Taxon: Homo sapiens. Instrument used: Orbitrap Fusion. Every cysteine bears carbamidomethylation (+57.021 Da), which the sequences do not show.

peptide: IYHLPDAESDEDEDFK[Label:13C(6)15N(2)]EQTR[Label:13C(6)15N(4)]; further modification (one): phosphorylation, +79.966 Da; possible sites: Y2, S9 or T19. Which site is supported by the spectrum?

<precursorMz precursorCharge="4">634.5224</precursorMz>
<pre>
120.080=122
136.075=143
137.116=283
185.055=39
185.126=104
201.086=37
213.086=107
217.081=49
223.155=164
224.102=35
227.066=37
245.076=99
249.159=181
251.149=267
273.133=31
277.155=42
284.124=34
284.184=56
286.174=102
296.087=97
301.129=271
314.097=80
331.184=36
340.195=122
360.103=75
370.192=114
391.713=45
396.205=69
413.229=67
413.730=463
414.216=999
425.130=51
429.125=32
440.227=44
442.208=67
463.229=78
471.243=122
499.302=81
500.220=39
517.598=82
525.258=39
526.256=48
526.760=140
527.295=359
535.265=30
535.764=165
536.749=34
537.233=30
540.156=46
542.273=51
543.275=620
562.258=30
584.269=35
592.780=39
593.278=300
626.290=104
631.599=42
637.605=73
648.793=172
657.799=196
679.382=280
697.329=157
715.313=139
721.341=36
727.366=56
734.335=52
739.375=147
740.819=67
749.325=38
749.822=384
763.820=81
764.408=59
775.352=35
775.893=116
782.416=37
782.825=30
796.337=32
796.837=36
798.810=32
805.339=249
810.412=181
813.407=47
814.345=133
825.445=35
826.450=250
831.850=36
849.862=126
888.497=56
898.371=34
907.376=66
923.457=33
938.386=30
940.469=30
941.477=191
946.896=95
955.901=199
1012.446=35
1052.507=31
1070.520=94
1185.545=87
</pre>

b3 at 414.216, b4 at 527.295 and b7 at 810.412 can be explained by S9 but not by Y2. The ion evidence from y6++ at 413.730, y4 at 543.275 and y9++ at 593.278 matches a modified S9 and not a modification on T19. S9 carries the modification: IYHLPDAES[Phospho]DEDEDFK[Label:13C(6)15N(2)]EQTR[Label:13C(6)15N(4)].

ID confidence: high
Annotation:
m/z 120.080: imm. F
m/z 136.075: imm. Y
m/z 185.126: y1
m/z 201.086: int AE
m/z 213.086: int PD
m/z 217.081: int DE-CO
m/z 223.155: int HL-CO
m/z 227.066: int DE-H2O
m/z 245.076: int DE
m/z 249.159: a2
m/z 251.149: int HL
m/z 273.133: int YH-CO
m/z 277.155: b2
m/z 284.124: int PDA
m/z 284.184: int FK[Label:13C(6)15N(2)]
m/z 286.174: y2
m/z 301.129: int YH
m/z 340.195: y5++
m/z 360.103: int DED
m/z 370.192: b6++
m/z 396.205: b3-H2O
m/z 413.229: int FK[Label:13C(6)15N(2)]E
m/z 413.730: y6++
m/z 414.216: b3
m/z 463.229: int HLPD
m/z 471.243: y7++
m/z 499.302: a4
m/z 525.258: y4-H2O
m/z 526.760: y8-H2O++
m/z 527.295: b4
m/z 535.764: y8++
m/z 543.275: y4
m/z 562.258: b10-H3PO4++
m/z 584.269: y9-H2O++
m/z 593.278: y9++
m/z 648.793: y10-H2O++
m/z 657.799: y10++
m/z 679.382: y5
m/z 715.313: y11++
m/z 739.375: b6
m/z 749.822: y12-H3PO4++
m/z 782.416: a7
m/z 798.810: y12++
m/z 810.412: b7
m/z 814.345: y13-H3PO4++
m/z 826.450: y6
m/z 849.862: y14-H3PO4++
m/z 907.376: y15-H3PO4++
m/z 941.477: y7
m/z 955.901: y16-H3PO4++
m/z 1052.507: y8-H2O
m/z 1070.520: y8
m/z 1185.545: y9